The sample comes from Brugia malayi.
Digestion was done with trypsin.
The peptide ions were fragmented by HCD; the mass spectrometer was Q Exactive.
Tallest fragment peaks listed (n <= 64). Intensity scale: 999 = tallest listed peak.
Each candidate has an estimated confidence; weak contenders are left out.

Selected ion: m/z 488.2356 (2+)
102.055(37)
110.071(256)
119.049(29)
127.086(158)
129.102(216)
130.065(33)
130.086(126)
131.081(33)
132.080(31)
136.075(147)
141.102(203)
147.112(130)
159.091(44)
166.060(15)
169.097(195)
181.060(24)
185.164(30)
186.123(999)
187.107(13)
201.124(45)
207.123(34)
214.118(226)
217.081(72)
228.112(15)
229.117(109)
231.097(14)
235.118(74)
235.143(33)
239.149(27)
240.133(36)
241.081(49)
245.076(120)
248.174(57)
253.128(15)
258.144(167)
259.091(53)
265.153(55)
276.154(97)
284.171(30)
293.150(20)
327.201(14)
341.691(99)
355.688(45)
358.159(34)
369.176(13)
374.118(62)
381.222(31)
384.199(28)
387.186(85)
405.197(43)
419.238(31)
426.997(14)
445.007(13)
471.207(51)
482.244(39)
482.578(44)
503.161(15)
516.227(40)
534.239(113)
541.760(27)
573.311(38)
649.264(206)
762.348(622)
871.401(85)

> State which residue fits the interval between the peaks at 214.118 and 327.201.
The spacing comes out at 113.083. That corresponds to leucine or isoleucine (L/I), residue mass 113.084.

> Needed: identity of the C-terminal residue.
That is lysine (K).

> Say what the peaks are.
102.055 -> E immonium; 129.102 -> y1-H2O; 130.086 -> y1-NH3; 147.112 -> y1; 186.123 -> a2; 201.124 -> internal-ID-CO; 214.118 -> b2; 217.081 -> internal-DE-CO; 229.117 -> internal-ID; 231.097 -> internal-EE-CO; 241.081 -> internal-EE-H2O; 245.076 -> internal-DE; 258.144 -> y2-H2O; 259.091 -> internal-EE; 276.154 -> y2; 327.201 -> b3; 358.159 -> internal-IDE; 374.118 -> internal-DEE; 387.186 -> y3-H2O; 405.197 -> y3; 503.161 -> internal-DEEE; 516.227 -> y4-H2O; 534.239 -> y4; 649.264 -> y5; 762.348 -> y6

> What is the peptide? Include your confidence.
NVIDEEEK, probability 99%

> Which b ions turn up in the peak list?
b2 and b3.

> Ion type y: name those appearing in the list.
y1, y2, y3, y4, y5 and y6.

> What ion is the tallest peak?
Peak m/z 186.123 -> a2: the first 2 residues (NV), charge 1+, minus CO.